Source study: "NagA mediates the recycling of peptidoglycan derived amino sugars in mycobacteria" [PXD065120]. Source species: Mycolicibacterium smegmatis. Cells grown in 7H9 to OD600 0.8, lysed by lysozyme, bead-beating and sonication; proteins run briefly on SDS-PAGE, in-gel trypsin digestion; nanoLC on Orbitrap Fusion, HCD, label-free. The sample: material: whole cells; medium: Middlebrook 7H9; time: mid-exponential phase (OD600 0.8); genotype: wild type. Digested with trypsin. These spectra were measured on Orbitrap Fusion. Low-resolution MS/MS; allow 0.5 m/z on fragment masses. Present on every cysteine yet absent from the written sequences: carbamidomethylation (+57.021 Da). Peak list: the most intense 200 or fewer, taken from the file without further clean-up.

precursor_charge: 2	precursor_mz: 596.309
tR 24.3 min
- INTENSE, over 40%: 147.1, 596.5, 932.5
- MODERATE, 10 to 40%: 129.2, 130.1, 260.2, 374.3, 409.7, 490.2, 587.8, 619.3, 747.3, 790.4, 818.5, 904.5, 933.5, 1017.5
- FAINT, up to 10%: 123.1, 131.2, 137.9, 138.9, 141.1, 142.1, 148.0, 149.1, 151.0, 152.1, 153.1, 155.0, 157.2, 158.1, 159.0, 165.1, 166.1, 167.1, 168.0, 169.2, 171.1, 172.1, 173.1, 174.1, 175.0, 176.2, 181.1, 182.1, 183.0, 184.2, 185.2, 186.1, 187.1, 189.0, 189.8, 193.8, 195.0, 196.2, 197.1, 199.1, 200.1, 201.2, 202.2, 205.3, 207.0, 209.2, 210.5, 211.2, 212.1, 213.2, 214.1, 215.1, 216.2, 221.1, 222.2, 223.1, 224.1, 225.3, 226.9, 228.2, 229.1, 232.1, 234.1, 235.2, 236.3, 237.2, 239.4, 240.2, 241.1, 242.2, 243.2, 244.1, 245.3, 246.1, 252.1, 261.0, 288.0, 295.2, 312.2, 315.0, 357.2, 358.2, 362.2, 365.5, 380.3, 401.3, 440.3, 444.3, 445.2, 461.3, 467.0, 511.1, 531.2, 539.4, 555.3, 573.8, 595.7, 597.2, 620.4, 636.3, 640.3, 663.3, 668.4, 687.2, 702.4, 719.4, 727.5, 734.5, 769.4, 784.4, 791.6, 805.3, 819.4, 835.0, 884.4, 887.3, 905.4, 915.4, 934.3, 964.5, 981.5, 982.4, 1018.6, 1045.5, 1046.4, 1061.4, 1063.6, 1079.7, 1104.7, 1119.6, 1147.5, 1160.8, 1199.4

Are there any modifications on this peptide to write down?
No reportable modification.

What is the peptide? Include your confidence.
ARFDEQANIK (99%)

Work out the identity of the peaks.
129.2 → y1-H2O+
147.1 → y1+
200.1 → a2+
211.2 → b2-NH3+
228.2 → b2+
242.2 → y2-H2O+
260.2 → y2+
357.2 → b3-H2O+
374.3 → y3+
445.2 → y4+
490.2 → b4+
555.3 → y5-H2O+
587.8 → precursor-H2O++
619.3 → b5+
620.4 → b5+ M+1
702.4 → y6+
719.4 → a6+
747.3 → b6+
790.4 → a7+
818.5 → b7+
819.4 → b7+ M+1
915.4 → b8-NH3+
932.5 → b8+
933.5 → b8+ M+1
964.5 → y8+
1045.5 → b9+
1046.4 → b9+ M+1